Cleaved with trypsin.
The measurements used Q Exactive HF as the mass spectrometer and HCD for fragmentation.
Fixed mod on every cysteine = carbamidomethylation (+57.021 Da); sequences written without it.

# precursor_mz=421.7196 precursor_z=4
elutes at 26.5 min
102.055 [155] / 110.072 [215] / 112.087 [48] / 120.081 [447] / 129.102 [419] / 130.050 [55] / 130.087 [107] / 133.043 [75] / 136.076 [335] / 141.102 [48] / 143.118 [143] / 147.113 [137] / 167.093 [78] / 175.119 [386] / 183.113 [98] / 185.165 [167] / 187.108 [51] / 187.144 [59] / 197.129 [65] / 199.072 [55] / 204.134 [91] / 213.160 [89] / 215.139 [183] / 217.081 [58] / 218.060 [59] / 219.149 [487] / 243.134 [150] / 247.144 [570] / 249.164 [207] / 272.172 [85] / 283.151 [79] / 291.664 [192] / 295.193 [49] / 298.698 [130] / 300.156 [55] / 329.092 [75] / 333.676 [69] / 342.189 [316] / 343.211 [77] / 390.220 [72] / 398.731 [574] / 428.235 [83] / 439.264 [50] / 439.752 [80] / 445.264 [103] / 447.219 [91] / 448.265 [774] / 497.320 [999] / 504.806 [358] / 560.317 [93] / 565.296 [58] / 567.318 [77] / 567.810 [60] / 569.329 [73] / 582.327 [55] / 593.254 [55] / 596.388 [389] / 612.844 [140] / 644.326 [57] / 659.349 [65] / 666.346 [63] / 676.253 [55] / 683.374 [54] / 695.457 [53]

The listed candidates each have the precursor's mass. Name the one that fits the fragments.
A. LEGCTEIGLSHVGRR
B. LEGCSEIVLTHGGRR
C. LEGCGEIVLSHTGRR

The answer is B. Counting the matched b and y ions gives 5 for A, 14 for B and 5 for C.

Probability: 99%
Fragment ions: 102.055 = Imm-E, 110.072 = Imm-H, 112.087 = Imm-R-NH3, 130.087 = y_3^3, 133.043 = Imm-C(cam), 175.119 = y_1, 185.165 = int IV-CO, 199.072 = int SE-H2O, 213.160 = int IV, 215.139 = a_2, 217.081 = int SE, 218.060 = int GC, 243.134 = b_2, 283.151 = y_5-NH3^2, 291.664 = y_5^2, 300.156 = b_3, 333.676 = y_6-NH3^2, 342.189 = y_6^2, 390.220 = y_7-NH3^2, 398.731 = y_7^2, 428.235 = y_4-NH3, 439.264 = y_8-H2O^2, 439.752 = y_8-NH3^2, 445.264 = y_4, 448.265 = y_8^2, 504.806 = y_9^2, 565.296 = y_5-NH3, 569.329 = y_10^2, 582.327 = y_5, 612.844 = y_11^2, 666.346 = y_6-NH3, 683.374 = y_6